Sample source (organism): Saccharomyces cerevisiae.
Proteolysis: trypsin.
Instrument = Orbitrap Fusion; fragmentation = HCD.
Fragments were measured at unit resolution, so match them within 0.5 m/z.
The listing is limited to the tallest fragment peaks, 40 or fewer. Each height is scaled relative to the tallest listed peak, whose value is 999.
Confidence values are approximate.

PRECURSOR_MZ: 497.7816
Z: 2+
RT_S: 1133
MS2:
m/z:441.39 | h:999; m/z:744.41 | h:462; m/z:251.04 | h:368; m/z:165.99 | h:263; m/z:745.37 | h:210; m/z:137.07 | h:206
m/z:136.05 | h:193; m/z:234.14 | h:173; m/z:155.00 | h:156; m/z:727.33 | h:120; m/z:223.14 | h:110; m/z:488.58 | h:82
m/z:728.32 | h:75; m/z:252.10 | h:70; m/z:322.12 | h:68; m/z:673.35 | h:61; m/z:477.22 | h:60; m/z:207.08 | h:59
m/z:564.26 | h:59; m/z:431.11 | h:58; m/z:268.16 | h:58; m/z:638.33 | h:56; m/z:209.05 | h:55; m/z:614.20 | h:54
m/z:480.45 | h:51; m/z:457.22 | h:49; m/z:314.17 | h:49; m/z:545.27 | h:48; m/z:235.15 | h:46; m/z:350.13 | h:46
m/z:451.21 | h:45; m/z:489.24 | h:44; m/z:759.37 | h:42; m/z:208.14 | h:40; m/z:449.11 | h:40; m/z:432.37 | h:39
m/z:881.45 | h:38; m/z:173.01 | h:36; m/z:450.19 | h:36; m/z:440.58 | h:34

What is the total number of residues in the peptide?
Residues: 8.

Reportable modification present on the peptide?
Yes. Modification entry: a heavy SILAC label on K8.

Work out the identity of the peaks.
136.05: immonium Y, 137.07: y1-H2O, 155.00: y1, 223.14: a2, 251.04: b2, 268.16: y2, 322.12: b3, 431.11: y3, 441.39: y7^2+, 450.19: b4, 488.58: precursor-H2O^2+, 545.27: y4, 564.26: b5, 673.35: y5, 727.33: b6, 744.41: y6, 745.37: y6 isotope, 881.45: y7

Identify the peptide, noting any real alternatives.
#1 IHAQNYLK[Label:13C(6)15N(2)] [confident]